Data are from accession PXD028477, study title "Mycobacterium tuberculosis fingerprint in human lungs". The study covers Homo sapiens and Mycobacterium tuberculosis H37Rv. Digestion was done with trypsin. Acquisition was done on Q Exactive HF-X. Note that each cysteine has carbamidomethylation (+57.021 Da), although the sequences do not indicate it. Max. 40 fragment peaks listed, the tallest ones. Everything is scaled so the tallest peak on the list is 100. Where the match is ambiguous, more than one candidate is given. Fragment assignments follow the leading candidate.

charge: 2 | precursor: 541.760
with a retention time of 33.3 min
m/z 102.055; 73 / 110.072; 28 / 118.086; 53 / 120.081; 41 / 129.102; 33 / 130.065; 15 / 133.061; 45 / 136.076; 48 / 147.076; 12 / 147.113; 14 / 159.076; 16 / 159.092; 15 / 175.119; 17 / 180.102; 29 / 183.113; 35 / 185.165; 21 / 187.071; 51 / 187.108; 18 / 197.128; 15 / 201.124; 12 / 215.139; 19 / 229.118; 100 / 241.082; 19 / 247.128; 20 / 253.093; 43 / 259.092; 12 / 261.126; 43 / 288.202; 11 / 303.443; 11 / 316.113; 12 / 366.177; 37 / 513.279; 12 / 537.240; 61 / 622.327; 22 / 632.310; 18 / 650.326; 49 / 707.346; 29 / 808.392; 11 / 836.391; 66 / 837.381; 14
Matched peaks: Imm-E at 102.055 | Imm-H at 110.072 | y1 at 118.086 | int GE-CO at 159.076 | int GE at 187.071 | y2-H2O at 229.118 | int EE-H2O at 241.082 | y2 at 247.128 | b2 at 253.093 | int EE at 259.092 | int GEE at 316.113 | b3 at 366.177 | b5 at 537.240 | a6 at 622.327 | b6-H2O at 632.310 | b6 at 650.326 | b7 at 707.346 | a8 at 808.392 | b8 at 836.391
Potential peptides:
* DHIGNIGEEV	almost certain
Modifications: none
Monoisotopic mass: 1081.5040 Da
Share of listed intensity explained: 60%
Bond coverage: 7 of 9
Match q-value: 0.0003
Species: Mycobacterium tuberculosis
Neutral mass: 1081.505 Da
Order not fixed by the main ion series: D1-H2, G4-N5